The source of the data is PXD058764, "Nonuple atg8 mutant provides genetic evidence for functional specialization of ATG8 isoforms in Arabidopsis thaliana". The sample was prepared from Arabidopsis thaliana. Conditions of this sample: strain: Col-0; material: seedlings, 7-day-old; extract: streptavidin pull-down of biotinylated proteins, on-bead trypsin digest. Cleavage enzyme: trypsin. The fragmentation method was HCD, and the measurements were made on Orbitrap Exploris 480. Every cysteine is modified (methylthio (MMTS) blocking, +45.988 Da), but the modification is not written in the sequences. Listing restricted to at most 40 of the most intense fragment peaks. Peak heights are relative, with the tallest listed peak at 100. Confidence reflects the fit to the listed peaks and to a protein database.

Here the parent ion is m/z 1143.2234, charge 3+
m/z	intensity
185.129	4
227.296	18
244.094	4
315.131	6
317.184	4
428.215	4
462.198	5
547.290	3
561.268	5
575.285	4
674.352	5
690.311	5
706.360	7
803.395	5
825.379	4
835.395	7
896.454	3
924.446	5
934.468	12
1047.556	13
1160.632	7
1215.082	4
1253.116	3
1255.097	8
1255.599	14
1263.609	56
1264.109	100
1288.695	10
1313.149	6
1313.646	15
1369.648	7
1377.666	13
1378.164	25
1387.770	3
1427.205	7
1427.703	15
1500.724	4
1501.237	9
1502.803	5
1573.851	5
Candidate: unknown
Observed mass: 3426.648 Da